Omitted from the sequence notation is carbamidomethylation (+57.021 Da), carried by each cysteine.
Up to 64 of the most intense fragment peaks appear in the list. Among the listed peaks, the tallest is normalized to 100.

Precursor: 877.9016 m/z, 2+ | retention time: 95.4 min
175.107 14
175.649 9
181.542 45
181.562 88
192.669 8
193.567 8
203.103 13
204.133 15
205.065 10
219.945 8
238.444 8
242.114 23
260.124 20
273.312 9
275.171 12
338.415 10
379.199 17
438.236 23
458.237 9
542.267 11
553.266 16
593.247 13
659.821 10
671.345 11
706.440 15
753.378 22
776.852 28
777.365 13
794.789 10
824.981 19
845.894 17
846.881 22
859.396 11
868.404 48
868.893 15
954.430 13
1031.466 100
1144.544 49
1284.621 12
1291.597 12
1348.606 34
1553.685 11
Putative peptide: no reliable match

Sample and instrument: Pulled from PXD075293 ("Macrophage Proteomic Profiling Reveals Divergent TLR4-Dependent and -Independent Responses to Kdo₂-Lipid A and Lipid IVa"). The biological source of the sample is Mus musculus. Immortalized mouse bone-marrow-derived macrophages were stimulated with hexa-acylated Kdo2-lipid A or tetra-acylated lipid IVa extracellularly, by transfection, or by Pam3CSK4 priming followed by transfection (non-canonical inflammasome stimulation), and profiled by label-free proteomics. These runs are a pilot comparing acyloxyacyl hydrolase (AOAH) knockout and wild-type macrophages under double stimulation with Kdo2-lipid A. The proteins underwent trypsin digestion. The spectra come from LTQ Orbitrap Elite, and fragmentation was by HCD.